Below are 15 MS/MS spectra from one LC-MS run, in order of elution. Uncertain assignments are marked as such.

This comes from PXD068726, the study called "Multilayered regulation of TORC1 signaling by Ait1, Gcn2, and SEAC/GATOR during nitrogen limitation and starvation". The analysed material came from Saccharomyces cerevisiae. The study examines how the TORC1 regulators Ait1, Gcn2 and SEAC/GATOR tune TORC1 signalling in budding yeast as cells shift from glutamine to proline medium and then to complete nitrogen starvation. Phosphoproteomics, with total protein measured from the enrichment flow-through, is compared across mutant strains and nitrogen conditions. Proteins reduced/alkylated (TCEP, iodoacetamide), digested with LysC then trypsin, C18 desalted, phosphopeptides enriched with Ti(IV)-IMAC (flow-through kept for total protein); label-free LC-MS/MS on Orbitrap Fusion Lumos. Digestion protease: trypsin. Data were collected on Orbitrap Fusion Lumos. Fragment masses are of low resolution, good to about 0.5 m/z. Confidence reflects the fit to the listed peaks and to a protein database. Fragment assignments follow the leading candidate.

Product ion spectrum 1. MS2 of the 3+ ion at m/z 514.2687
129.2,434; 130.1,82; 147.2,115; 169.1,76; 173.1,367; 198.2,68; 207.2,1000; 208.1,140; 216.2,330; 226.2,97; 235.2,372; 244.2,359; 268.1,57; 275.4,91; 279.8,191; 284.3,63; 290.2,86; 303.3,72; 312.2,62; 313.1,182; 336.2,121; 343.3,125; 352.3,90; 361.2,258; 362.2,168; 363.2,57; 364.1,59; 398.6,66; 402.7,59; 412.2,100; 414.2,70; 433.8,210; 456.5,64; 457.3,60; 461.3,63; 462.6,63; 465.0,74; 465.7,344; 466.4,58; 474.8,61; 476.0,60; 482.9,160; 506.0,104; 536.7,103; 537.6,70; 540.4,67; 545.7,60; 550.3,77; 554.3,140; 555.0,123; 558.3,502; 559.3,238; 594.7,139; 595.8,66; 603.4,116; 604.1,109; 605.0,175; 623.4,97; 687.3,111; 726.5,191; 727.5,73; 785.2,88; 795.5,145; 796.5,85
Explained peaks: [(147.2, "y1"), (275.4, "y2"), (461.3, "y4"), (558.3, "y5"), (279.8, "y5^2"), (726.5, "y7"), (555.0, "y10^2"), (603.4, "y11^2"), (235.2, "b2"), (336.2, "b3"), (465.7, "b13^3"), (129.2, "y1-H2O"), (540.4, "y5-H2O"), (795.5, "y8-H3PO4"), (462.6, "y9-H3PO4^2"), (506.0, "y10-H3PO4^2"), (605.0, "y12-H3PO4^2"), (207.2, "a2"), (559.3, "y5 isotope"), (796.5, "y8-H3PO4 isotope")]
Plausible peptides:
1. SFTPSKS(+79.97)PAPVSKK: 0.95
2. SFTPS(+79.97)KSPAPVSKK: 0.05
These differ only in where the modification sits.
Calculated monoisotopic mass: 1539.7698 Da
Mass error: +9.4 ppm
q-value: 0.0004
Observed mass: 1539.784 Da

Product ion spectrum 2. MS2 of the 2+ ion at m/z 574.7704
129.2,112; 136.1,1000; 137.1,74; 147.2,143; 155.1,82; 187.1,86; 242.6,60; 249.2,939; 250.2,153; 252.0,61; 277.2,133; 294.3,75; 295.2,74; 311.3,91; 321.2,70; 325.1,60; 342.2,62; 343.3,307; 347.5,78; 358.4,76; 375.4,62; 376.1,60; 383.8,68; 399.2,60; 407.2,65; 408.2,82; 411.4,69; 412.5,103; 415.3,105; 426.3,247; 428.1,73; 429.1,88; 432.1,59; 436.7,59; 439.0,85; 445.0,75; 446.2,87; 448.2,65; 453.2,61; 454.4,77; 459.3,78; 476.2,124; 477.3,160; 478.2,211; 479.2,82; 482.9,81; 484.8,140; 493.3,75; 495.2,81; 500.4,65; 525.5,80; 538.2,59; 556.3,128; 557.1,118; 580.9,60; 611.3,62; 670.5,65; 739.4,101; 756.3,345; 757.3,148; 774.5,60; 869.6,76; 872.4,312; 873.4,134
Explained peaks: [(147.2, "y1"), (343.3, "y3"), (611.3, "y5"), (872.4, "y8"), (493.3, "y9^2"), (277.2, "b2"), (538.2, "b5"), (129.2, "y1-H2O"), (426.3, "y4-H3PO4"), (774.5, "y8-H3PO4"), (249.2, "a2"), (873.4, "y8 isotope")]
Plausible peptides:
1. YLSSSST(+79.97)PVK: 0.80
2. YLSSSS(+79.97)TPVK: 0.10
These differ only in where the modification sits.
Observed mass: 1147.526 Da

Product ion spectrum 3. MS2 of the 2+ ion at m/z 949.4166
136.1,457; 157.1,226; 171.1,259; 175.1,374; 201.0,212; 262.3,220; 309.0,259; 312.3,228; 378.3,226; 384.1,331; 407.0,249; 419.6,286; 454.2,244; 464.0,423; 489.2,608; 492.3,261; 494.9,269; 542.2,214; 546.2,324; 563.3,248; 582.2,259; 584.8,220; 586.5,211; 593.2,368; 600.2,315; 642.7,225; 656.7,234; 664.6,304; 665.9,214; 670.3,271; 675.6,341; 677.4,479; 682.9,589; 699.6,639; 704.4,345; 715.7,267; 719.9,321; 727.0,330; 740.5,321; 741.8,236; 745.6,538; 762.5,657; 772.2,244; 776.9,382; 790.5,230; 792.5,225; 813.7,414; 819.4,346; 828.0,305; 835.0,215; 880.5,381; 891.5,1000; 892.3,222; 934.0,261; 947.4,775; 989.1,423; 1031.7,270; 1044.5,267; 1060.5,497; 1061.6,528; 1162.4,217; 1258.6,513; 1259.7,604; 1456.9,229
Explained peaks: [(175.1, "y1"), (312.3, "y2"), (546.2, "y4"), (675.6, "y5"), (762.5, "y6"), (947.4, "y8"), (1060.5, "y9"), (1258.6, "y11"), (157.1, "y1-H2O"), (664.6, "y12-H3PO4^2"), (792.5, "y15-H3PO4^2"), (384.1, "b4-H2O"), (542.2, "b6-H3PO4"), (813.7, "b16-H3PO4^2"), (136.1, "Y immonium")]
Plausible peptides:
1. ESQGAS(+79.97)PTLGQSEAYHR: 0.90
2. ES(+79.97)QGASPTLGQSEAYHR: 0.05
These differ only in where the modification sits.
Calculated monoisotopic mass: 1896.8003 Da
Mass error: +9.6 ppm
Observed mass: 1896.819 Da

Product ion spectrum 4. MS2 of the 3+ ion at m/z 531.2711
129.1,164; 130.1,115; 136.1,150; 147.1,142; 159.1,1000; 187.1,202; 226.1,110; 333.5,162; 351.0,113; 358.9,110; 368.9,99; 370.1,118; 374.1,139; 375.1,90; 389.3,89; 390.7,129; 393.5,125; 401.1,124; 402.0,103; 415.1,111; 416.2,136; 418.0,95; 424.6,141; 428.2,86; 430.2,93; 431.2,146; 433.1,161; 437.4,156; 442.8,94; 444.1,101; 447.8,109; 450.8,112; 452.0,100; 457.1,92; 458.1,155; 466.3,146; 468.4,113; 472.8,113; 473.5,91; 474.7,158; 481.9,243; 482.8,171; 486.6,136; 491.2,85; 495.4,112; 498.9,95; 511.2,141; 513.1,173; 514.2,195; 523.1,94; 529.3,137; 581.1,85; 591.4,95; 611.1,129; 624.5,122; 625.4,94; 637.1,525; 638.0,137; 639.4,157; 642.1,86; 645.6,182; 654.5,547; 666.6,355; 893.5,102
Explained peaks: [(147.1, "y1"), (416.2, "y3"), (529.3, "y4"), (666.6, "y5"), (893.5, "y7"), (187.1, "b2"), (645.6, "b11^2"), (654.5, "y11-H3PO4^2"), (159.1, "a2"), (498.9, "precursor-H3PO4^3")]
Plausible peptides:
1. SVST(+79.97)EDNIHLLRK: 0.70
2. SVS(+79.97)TEDNIHLLRK: 0.30
These differ only in where the modification sits.
Observed mass: 1590.791 Da

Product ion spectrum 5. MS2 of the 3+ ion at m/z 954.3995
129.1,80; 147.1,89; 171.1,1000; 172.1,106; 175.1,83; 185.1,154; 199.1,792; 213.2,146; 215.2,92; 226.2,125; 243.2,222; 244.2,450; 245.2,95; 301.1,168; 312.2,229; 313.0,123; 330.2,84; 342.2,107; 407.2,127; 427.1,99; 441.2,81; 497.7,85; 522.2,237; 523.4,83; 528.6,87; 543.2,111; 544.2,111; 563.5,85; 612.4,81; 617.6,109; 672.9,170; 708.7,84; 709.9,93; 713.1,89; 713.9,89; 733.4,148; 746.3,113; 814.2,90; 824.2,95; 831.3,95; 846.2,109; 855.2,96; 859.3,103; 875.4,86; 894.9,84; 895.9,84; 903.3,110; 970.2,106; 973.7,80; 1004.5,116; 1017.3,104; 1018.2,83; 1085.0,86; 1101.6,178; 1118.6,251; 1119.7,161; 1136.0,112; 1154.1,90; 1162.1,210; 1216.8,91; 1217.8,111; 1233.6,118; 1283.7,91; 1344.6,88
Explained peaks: [(147.1, "y1"), (244.2, "y2"), (407.2, "y3"), (544.2, "y4"), (1017.3, "y9"), (1233.6, "y11"), (894.9, "y15^2"), (199.1, "b2"), (312.2, "b3"), (441.2, "b4"), (129.1, "y1-H2O"), (1344.6, "y12-NH3"), (1004.5, "y18-H3PO4^2"), (1162.1, "y21-H3PO4^2"), (171.1, "a2"), (903.3, "y8 or y16-H3PO4^2"), (1101.6, "y19-H2O^2 or y10-NH3"), (1118.6, "y10 or y20-H3PO4^2"), (1018.2, "y9 isotope")]
Plausible peptides:
1. VVIESNNSDDES(+79.97)MQDTNGTSNHYPK: 0.45
2. VVIESNNS(+79.97)DDESMQDTNGTSNHYPK: 0.45
3. VVIES(+79.97)NNSDDESMQDTNGTSNHYPK: 0.05
These differ only in where the modification sits.
Observed mass: 2860.177 Da

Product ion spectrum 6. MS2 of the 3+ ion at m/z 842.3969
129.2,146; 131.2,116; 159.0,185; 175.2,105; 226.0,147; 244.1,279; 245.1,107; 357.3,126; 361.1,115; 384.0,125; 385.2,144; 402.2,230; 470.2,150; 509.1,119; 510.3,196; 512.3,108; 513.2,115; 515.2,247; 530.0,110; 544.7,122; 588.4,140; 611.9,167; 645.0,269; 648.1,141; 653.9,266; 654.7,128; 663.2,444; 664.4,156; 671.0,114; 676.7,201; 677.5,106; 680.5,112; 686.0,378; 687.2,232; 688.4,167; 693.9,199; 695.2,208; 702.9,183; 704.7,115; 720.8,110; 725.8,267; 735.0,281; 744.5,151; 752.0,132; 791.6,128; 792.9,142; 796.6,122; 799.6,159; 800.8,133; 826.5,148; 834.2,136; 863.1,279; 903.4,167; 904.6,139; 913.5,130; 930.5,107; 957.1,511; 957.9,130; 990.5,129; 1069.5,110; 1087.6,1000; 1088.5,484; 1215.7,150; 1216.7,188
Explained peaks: [(175.2, "y1"), (361.1, "y3"), (588.4, "y5"), (903.4, "y8"), (990.5, "y9"), (1087.6, "y10"), (1215.7, "y11"), (159.0, "b2"), (402.2, "b4"), (515.2, "b5"), (1069.5, "y10-H2O"), (863.1, "y17-H3PO4^2"), (913.5, "y18-H3PO4^2"), (957.1, "y19-H3PO4^2"), (384.0, "b4-H2O"), (671.0, "b14-H3PO4^2 or y19^3"), (1088.5, "y10 isotope")]
Plausible peptides:
1. SAENISTGS(+79.97)PTGKQPSSEVNLGER: 0.90
2. SAENISTGSPT(+79.97)GKQPSSEVNLGER: 0.10
These differ only in where the modification sits.
Calculated monoisotopic mass: 2524.1443 Da
Mass error: +9.7 ppm
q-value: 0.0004
Observed mass: 2524.169 Da

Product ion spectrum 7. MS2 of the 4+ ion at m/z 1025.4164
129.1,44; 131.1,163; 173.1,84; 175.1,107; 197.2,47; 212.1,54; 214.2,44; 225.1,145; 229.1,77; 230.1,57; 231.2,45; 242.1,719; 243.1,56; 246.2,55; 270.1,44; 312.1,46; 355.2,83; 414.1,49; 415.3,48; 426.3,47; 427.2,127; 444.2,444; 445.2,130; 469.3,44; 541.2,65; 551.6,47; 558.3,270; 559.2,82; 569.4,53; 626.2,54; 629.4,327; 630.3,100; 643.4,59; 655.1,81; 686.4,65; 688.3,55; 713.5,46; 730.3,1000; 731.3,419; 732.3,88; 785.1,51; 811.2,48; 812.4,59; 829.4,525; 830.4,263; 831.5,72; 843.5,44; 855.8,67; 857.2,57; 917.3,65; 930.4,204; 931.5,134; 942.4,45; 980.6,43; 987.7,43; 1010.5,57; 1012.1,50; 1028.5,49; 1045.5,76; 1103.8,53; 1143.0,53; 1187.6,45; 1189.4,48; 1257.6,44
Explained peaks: [(175.1, "y1"), (246.2, "y2"), (444.2, "y4"), (558.3, "y5"), (629.4, "y6"), (730.3, "y7"), (829.4, "y8"), (930.4, "y9"), (242.1, "b2"), (355.2, "b3"), (469.3, "b4"), (229.1, "y2-NH3"), (426.3, "y4-H2O"), (427.2, "y4-NH3"), (541.2, "y5-NH3"), (812.4, "y8-NH3"), (225.1, "b2-NH3"), (214.2, "a2"), (445.2, "y4 isotope"), (559.2, "y5 isotope"), (630.3, "y6 isotope"), (731.3, "y7 isotope"), (830.4, "y8 isotope"), (931.5, "y9 isotope")]
Plausible peptides:
1. LQINDS(+79.97)DNDNDDNNNDNNKGDGNDDDNNTVTANPTAR: 0.90
Calculated monoisotopic mass: 4097.5976 Da
Mass error: +9.5 ppm
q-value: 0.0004
Observed mass: 4097.636 Da

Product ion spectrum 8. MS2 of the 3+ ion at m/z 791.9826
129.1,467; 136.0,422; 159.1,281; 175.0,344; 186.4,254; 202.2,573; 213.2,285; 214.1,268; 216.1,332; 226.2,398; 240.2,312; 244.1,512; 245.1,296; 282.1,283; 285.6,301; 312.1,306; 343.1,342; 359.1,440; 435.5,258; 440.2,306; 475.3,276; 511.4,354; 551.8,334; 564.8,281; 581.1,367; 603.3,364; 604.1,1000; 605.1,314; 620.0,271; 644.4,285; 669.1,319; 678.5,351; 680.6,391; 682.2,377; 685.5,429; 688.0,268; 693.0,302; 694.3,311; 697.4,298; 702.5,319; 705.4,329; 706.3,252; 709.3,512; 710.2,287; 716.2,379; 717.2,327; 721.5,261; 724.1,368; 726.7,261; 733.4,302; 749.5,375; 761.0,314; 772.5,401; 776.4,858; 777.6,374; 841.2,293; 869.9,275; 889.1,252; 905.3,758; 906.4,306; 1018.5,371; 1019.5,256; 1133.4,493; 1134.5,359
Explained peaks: [(175.0, "y1"), (312.1, "y2"), (475.3, "y3"), (604.1, "y4"), (776.4, "y6"), (905.3, "y7"), (1018.5, "y8"), (1133.4, "y9"), (620.0, "y15^3"), (682.2, "y17^3"), (202.2, "b2"), (726.7, "b13-H2O^2 or b13-NH3^2"), (136.0, "Y immonium"), (605.1, "y4 isotope"), (906.4, "y7 isotope"), (1019.5, "y8 isotope"), (1134.5, "y9 isotope")]
Plausible peptides:
1. SNEGES(+79.97)TNVDQDIEGDEYHR: 0.40
2. SNEGEST(+79.97)NVDQDIEGDEYHR: 0.25
3. S(+79.97)NEGESTNVDQDIEGDEYHR: 0.25
These differ only in where the modification sits.
Observed mass: 2372.926 Da

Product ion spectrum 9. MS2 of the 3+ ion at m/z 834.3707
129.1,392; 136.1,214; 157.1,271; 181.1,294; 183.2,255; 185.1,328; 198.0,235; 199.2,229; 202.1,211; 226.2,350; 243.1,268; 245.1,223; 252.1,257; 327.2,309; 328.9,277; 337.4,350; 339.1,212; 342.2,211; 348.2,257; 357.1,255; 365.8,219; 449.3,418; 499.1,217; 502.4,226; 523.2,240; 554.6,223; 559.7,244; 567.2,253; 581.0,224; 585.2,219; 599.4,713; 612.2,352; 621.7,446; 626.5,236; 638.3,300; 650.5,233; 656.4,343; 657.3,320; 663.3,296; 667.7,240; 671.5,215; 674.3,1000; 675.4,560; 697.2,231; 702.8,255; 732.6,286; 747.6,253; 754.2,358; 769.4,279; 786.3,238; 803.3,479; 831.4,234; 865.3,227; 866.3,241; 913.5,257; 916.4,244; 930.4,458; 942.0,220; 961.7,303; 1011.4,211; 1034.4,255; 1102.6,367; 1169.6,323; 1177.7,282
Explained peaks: [(348.2, "y3"), (449.3, "y4"), (674.3, "y6"), (803.3, "y7"), (916.4, "y8"), (638.3, "y12^2"), (663.3, "b6"), (129.1, "y1-H2O"), (243.1, "y2-H2O"), (786.3, "y7-NH3"), (930.4, "b9-H3PO4"), (865.3, "b17-H3PO4^2"), (675.4, "y6 isotope")]
Plausible peptides:
1. LGM(+15.99)TEDS(+79.97)PTPTASSNIEPQTSNK: 0.30
2. LGM(+15.99)TEDSPTPTASS(+79.97)NIEPQTSNK: 0.20
3. LGM(+15.99)TEDSPT(+79.97)PTASSNIEPQTSNK: 0.15
4. LGM(+15.99)TEDSPTPTAS(+79.97)SNIEPQTSNK: 0.10
These differ only in where the modification sits.
Observed mass: 2500.090 Da

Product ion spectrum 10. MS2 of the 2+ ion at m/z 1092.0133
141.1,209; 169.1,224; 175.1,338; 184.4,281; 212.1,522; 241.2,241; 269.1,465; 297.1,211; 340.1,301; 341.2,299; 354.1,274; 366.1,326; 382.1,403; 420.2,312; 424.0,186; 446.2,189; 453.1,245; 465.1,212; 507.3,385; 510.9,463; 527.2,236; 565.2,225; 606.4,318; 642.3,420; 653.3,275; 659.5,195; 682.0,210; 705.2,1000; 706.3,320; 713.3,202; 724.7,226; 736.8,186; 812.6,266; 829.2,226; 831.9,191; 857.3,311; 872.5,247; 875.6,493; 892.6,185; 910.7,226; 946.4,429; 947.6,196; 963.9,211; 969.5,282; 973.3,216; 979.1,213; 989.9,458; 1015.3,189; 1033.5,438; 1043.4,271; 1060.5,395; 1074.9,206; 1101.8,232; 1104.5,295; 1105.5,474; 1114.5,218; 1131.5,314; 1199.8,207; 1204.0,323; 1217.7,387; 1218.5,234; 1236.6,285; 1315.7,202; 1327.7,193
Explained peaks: [(175.1, "y1"), (420.2, "y4"), (507.3, "y5"), (705.2, "y7"), (872.5, "y8"), (973.3, "y9"), (1131.5, "y11"), (1315.7, "y13"), (875.6, "y9-H3PO4"), (946.4, "y10-H3PO4"), (1033.5, "y11-H3PO4"), (1104.5, "y12-H3PO4"), (1217.7, "y13-H3PO4"), (212.1, "b3-H2O"), (706.3, "y7 isotope")]
Plausible peptides:
1. AASEPNGLQLASATS(+79.97)PTSSSAR: 0.85
Calculated monoisotopic mass: 2181.9903 Da
Mass error: +9.9 ppm
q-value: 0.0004
Observed mass: 2182.012 Da

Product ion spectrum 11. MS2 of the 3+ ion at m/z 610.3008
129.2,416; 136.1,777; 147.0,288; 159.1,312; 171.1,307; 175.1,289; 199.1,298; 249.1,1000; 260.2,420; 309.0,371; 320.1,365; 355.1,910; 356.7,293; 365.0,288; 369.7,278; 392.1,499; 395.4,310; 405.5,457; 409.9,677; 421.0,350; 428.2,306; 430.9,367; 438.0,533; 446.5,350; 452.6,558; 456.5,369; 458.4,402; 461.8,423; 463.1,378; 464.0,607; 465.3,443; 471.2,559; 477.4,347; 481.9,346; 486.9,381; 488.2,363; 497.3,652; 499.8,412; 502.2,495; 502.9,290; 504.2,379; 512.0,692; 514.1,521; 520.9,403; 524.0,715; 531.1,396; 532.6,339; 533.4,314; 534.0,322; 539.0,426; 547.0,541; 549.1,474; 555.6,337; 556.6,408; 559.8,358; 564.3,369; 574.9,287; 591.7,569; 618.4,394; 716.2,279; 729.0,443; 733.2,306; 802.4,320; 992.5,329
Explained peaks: [(147.0, "y1"), (260.2, "y2"), (504.2, "y4"), (618.4, "y5"), (733.2, "y13^2"), (249.1, "a2"), (514.1, "b9^2 or y9^2"), (802.4, "y7 or b7"), (136.1, "Y immonium")]
Plausible peptides:
1. IYSSVAT(+79.97)PQALNDELK: 0.70
2. IY(+79.97)SSVATPQALNDELK: 0.20
3. IYSS(+79.97)VATPQALNDELK: 0.05
These differ only in where the modification sits.
Observed mass: 1827.881 Da

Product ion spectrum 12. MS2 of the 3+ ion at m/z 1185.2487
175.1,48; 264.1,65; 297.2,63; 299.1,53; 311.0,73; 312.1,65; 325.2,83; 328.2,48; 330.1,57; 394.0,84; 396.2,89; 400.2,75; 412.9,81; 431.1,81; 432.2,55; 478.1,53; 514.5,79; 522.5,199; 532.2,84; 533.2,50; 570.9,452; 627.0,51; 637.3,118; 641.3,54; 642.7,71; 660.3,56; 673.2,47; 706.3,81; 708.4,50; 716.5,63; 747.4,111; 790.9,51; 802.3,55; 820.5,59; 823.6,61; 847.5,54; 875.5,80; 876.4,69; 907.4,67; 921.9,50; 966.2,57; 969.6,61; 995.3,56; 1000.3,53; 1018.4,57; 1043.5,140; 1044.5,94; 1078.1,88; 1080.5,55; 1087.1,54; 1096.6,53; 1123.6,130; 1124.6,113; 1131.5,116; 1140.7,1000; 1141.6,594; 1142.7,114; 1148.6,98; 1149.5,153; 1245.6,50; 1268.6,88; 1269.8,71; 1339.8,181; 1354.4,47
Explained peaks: [(175.1, "y1"), (431.1, "y3"), (532.2, "y4"), (660.3, "y5"), (747.4, "y6"), (875.5, "y7"), (1043.5, "y9"), (522.5, "y9^2"), (1140.7, "y10"), (570.9, "y10^2"), (1268.6, "y11"), (1339.8, "y12"), (330.1, "b3"), (1123.6, "y10-NH3"), (706.3, "b7-H3PO4"), (820.5, "b8-H3PO4"), (907.4, "b9-H3PO4"), (1148.6, "b11-H3PO4"), (1245.6, "b12-H3PO4"), (1044.5, "y9 isotope"), (1124.6, "y10-NH3 isotope"), (1141.6, "y10 isotope"), (1269.8, "y11 isotope")]
Plausible peptides:
1. NSQIS(+79.97)PPNSQIPINSQTLSQAQPPAQSQTQQR: 0.45
2. NSQISPPNSQIPINSQTLS(+79.97)QAQPPAQSQTQQR: 0.25
3. NSQISPPNSQIPINSQT(+79.97)LSQAQPPAQSQTQQR: 0.15
4. NSQISPPNSQIPINS(+79.97)QTLSQAQPPAQSQTQQR: 0.10
These differ only in where the modification sits.
Observed mass: 3552.724 Da

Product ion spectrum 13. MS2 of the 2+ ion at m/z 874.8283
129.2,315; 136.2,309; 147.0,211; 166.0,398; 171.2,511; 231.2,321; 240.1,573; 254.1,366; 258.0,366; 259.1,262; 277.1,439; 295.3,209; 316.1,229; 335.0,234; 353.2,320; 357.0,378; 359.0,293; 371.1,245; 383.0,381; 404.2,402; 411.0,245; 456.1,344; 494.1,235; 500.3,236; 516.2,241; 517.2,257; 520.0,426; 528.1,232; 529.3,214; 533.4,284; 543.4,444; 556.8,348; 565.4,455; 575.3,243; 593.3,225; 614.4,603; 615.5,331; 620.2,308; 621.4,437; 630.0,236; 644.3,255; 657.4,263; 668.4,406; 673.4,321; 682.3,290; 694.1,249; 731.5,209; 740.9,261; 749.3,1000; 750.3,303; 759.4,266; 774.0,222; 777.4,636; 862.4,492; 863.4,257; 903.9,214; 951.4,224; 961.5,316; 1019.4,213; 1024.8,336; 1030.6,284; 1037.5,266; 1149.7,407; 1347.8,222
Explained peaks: [(166.0, "y1"), (295.3, "y2"), (258.0, "b2"), (371.1, "b3"), (543.4, "b5"), (614.4, "b6"), (777.4, "b7"), (1037.5, "y8-H3PO4"), (240.1, "b2-H2O"), (353.2, "b3-H2O"), (759.4, "b7-H2O"), (556.8, "b10-H3PO4^2"), (136.2, "Y immonium")]
Plausible peptides:
1. KELGDAYVS(+79.97)S(+79.97)DEEF: 0.95
Calculated monoisotopic mass: 1747.6267 Da
Mass error: +8.8 ppm
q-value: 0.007
Observed mass: 1747.642 Da

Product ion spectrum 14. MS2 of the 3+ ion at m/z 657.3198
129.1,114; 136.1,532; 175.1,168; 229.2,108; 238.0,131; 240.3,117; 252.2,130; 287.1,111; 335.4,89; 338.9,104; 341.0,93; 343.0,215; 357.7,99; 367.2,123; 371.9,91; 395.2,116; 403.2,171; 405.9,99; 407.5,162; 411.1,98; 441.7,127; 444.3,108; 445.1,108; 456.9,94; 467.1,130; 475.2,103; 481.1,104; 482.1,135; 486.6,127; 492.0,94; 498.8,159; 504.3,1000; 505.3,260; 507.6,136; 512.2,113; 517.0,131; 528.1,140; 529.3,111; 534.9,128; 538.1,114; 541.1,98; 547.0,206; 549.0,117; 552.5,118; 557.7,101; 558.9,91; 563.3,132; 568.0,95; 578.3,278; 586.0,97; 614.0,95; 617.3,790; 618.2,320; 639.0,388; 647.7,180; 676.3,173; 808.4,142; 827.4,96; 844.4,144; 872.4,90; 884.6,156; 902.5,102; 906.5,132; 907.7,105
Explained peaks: [(175.1, "y1"), (403.2, "y3"), (504.3, "y4"), (617.3, "y5"), (844.4, "y7"), (395.2, "b3"), (492.0, "b4"), (563.3, "b5"), (676.3, "b6"), (906.5, "b8"), (287.1, "y2-NH3"), (827.4, "y7-NH3"), (639.0, "y11-H2O^2"), (475.2, "b4-NH3"), (578.3, "b6-H3PO4"), (808.4, "b8-H3PO4"), (367.2, "a3"), (136.1, "Y immonium"), (505.3, "y4 isotope"), (618.2, "y5 isotope")]
Plausible peptides:
1. VNT(+79.97)PAIDDYGNLITVER: 0.99
Calculated monoisotopic mass: 1968.9194 Da
Mass error: +9.2 ppm
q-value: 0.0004
Observed mass: 1968.938 Da

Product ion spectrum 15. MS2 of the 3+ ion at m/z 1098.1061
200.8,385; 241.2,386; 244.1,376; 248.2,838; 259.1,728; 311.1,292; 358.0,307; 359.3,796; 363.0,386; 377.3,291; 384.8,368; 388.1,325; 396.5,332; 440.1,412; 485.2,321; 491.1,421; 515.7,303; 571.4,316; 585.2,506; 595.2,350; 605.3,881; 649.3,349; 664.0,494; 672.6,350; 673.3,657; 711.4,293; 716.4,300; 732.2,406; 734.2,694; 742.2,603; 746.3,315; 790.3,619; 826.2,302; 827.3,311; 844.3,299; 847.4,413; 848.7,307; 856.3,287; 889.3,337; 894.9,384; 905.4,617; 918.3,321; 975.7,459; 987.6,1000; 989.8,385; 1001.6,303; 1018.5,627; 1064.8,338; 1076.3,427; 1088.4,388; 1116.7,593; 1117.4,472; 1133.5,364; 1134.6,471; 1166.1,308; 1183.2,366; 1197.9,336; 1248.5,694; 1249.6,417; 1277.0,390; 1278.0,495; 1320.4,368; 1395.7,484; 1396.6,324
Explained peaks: [(248.2, "y2"), (377.3, "y3"), (491.1, "y4"), (605.3, "y5"), (734.2, "y6"), (847.4, "y7"), (1076.3, "y9"), (1133.5, "y10"), (1248.5, "y11"), (1395.7, "y12"), (259.1, "b3"), (711.4, "b7"), (1166.1, "b20^2"), (716.4, "y6-H2O"), (742.2, "b8-H3PO4"), (905.4, "b9-H3PO4"), (1018.5, "b10-H3PO4"), (1249.6, "y11 isotope"), (1396.6, "y12 isotope")]
Plausible peptides:
1. SGNIS(+79.97)GDEYLS(+79.97)QEEEVFDGNDIENNETK: 0.65
2. S(+79.97)GNISGDEYLS(+79.97)QEEEVFDGNDIENNETK: 0.25
These differ only in where the modification sits.
Observed mass: 3291.296 Da